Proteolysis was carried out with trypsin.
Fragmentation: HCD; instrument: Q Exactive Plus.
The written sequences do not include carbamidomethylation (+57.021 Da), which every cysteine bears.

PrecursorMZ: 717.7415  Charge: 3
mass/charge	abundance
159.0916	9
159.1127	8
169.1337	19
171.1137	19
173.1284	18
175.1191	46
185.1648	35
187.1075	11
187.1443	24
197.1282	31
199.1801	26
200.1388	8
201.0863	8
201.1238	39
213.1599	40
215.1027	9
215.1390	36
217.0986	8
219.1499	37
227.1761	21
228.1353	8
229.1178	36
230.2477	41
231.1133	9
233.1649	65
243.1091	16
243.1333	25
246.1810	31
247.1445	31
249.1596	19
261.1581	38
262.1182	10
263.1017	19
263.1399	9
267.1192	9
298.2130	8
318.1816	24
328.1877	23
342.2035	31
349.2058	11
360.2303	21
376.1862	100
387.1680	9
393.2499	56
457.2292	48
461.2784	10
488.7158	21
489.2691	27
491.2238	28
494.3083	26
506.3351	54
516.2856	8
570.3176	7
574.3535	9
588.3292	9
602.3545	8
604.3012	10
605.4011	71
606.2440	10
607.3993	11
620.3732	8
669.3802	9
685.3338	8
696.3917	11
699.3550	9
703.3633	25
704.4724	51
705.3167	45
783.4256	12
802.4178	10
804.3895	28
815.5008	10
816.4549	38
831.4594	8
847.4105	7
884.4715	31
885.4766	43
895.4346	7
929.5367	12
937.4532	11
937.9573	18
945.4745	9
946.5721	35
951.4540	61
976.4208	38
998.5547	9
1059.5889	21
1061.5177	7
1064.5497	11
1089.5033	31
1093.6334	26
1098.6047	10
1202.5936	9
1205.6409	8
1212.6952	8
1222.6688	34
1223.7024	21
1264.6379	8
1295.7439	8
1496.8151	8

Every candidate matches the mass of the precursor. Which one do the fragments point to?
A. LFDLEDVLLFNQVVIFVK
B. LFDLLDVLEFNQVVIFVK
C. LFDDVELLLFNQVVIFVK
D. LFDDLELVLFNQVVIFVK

Answer: B
Count of matched b and y ions: 13 for A, 16 for B, 12 for C and 13 for D.

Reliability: 99%
Fragment ions:
246.1810 → y2
393.2499 → y3
197.1282 → y3(2+)
506.3351 → y4
605.4011 → y5
704.4724 → y6
946.5721 → y8
1093.6334 → y9
1222.6688 → y10
261.1581 → b2
376.1862 → b3
489.2691 → b4
602.3545 → b5
816.4549 → b7
929.5367 → b8
1205.6409 → b10
815.5008 → y7-17
233.1649 → a2
461.2784 → a4
328.1877 → LDV internal
342.2035 → DLL internal
360.2303 → VIF internal
457.2292 → DLLD internal
Probable co-eluting peptide: VSPVIINTIITITSALYTTK (3+), giving b2 187.1075, y3 349.2058, y6 696.3917, y7 783.4256, y8 884.4715, y10 1098.6047